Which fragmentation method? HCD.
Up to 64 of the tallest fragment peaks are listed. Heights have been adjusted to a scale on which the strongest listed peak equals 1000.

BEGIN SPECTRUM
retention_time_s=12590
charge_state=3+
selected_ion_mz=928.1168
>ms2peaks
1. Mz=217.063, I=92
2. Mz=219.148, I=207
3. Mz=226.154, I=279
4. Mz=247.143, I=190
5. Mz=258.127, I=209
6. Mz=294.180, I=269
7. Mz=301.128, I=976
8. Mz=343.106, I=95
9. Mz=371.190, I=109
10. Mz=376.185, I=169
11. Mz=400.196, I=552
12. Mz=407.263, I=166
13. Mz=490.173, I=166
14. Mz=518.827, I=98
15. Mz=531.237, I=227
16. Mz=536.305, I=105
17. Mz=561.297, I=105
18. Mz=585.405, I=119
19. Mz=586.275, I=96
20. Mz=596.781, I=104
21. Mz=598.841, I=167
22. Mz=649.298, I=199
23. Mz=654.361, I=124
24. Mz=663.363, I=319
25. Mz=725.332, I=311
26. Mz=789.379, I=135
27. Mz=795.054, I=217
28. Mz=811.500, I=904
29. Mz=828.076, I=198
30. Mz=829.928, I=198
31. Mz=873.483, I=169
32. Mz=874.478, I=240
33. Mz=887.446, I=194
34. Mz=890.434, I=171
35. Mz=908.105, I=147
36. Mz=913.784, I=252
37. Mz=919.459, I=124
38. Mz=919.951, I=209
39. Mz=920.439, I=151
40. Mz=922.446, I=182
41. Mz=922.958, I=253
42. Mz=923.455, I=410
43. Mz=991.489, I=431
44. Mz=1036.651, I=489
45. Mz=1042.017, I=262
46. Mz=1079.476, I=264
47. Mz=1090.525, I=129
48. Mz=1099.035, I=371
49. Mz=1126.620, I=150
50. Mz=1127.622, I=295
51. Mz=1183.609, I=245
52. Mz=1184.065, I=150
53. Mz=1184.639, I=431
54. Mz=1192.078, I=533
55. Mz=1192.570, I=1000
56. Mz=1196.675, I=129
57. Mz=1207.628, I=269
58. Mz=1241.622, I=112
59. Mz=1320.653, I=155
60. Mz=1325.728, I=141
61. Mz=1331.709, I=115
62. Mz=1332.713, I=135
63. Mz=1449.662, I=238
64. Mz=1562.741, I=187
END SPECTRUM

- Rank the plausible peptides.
  (carb)-AWVWNTHADFADEC(cam)PKPELLAIR
ID confidence: very high, 99%

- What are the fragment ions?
  226.154 is internal PK, 301.128 is b(2), 400.196 is b(3), 518.827 is y(9)++, 585.405 is y(5), 586.275 is b(4), 598.841 is y(10)++, 654.361 is y(11)-H2O++, 663.363 is y(11)++, 795.054 is y(20)+++, 811.500 is y(7), 828.076 is y(21)+++, 829.928 is y(14)++, 887.446 is y(15)++, 922.446 is p-NH3+++, 922.958 is y(16)++, 923.455 is y(16)++ 13C, 991.489 is y(17)++, 1036.651 is y(9), 1042.017 is y(18)++, 1090.525 is y(19)-NH3++, 1099.035 is y(19)++, 1192.078 is y(20)++, 1192.570 is y(20)++ 13C, 1196.675 is y(10), 1325.728 is y(11)